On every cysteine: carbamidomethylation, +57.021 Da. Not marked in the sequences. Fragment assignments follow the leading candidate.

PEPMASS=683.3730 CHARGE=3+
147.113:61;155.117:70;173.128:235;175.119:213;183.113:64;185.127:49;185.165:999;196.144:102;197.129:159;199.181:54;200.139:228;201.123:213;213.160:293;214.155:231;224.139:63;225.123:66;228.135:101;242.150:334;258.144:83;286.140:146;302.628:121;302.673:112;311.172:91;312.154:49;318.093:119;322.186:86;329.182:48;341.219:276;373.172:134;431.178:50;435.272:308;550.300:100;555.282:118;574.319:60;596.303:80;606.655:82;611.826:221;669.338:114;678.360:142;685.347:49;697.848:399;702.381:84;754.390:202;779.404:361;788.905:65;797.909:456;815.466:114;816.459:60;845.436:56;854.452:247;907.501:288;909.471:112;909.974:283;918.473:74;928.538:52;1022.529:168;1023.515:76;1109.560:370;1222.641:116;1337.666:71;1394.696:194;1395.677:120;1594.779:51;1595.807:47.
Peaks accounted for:
y1 +R: 175.12
y2 +F: 322.19
y3 +I: 435.27
y4 +D: 550.30
y5 +Q: 678.36
y6 +T: 779.40
y7 +K: 907.50
y8 +D: 1022.53
y9 +S: 1109.56
y9^2: 555.28
y10 +L: 1222.64
y10^2: 611.83
y11 +D: 1337.67
y11^2: 669.34
y12 +G: 1394.70
y12^2: 697.85
y13^2 +L: 754.39
y14^2 +S: 797.91
y15^2 +L: 854.45
y16^2 +Q: 918.47
b2 +VI: 213.16
b3 +Q: 341.22
y14-H2O^2: 788.91
y15-H2O^2: 845.44
y16-H2O^2: 909.47
y16-NH3^2: 909.97
a2: 185.17
int. LS-CO: 173.13
int. LS-H2O: 183.11
int. LS: 201.12
int. IQ-CO: 214.16
int. IQ: 242.15
int. SLG: 258.14
int. LGD: 286.14
int. QLS-H2O: 311.17
int. QLS: 329.18
int. SLGD: 373.17
int. DLSD: 431.18
Possible peptides:
* VIQLSLGDLSDKTQDIFR [confident]
Modified residues: none
Precursor mass error: +1.1 ppm
Intensity explained: 78%
Bond coverage: 16 of 17
From protein: Small ribosomal subunit protein eS1 (EmuJ_001011600, A0A068YJF4)
Residues: 76-93
Measured neutral mass: 2047.097 Da
Order not fixed by the main ion series: V1-I2

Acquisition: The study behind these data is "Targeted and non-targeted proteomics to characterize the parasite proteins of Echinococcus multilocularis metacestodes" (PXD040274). The sample originates from Echinococcus multilocularis. Conditions of this sample: material: metacestode vesicle tissue; method: nanoLC C18, Q Exactive, data-dependent label-free. Proteolysis was carried out with trypsin. Fragmentation technique: HCD.